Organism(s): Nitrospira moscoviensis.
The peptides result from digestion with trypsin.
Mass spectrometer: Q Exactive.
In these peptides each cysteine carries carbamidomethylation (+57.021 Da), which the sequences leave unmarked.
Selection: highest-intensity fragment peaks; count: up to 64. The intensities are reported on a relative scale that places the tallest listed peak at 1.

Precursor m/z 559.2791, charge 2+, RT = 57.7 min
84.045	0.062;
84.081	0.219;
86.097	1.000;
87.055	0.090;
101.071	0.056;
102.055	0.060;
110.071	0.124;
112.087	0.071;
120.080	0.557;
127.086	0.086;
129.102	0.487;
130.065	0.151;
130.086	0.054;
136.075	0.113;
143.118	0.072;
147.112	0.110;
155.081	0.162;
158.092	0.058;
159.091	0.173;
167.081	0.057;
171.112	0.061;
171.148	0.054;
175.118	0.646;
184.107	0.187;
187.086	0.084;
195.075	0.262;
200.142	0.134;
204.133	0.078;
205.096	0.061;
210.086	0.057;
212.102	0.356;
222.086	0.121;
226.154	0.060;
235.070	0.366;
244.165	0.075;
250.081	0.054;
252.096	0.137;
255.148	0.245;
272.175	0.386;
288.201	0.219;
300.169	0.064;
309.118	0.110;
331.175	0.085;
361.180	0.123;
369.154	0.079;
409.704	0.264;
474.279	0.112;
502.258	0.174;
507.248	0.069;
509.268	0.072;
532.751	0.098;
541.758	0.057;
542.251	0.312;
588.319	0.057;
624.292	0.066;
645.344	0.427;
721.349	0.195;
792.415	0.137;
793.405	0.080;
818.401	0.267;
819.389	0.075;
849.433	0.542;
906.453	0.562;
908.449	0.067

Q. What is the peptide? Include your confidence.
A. NPGGFGNWIR
Confidence in the match: very high

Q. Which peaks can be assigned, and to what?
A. 86.097 imm. L/I, 87.055 a1, 112.087 imm. R-NH3, 120.080 imm. F, 127.086 internal PG-CO, 155.081 internal PG, 158.092 y1-NH3, 159.091 imm. W, 175.118 y1, 184.107 a2, 195.075 b2-NH3, 205.096 internal GF, 212.102 b2, 252.096 b3-NH3, 272.175 internal WI-CO, 288.201 y2, 300.169 internal WI, 309.118 b4-NH3, 474.279 y3, 502.258 y9^2, 588.319 y4, 645.344 y5, 792.415 y6, 849.433 y7, 906.453 y8

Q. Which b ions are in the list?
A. b2.